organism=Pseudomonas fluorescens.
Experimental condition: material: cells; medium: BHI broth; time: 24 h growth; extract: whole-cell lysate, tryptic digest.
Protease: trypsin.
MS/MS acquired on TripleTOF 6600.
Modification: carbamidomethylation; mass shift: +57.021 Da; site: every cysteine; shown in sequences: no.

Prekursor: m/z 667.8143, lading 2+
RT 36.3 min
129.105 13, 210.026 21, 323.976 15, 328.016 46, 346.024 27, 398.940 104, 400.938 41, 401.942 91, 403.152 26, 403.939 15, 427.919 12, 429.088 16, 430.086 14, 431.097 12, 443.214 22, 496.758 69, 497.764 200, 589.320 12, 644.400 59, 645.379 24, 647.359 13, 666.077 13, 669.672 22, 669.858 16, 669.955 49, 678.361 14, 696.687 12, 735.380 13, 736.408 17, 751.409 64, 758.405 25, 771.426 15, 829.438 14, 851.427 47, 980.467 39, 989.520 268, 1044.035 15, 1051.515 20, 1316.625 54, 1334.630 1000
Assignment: EGPAEDFANKEK
Certainty: 0.90
Modifications: none
Theoretical neutral mass: 1333.6150 Da
Precursor error: -0.7 ppm
Explained intensity: 44%
Source protein: Chaperone protein HtpG (htpG, Q3KFT8)
Residues: 390-401
Measured neutral mass: 1333.614 Da
Explained peaks: y5 at 589.320; y6 at 736.408; y7 at 851.427; y8 at 980.467; y9 at 1051.515; precursor at 1334.630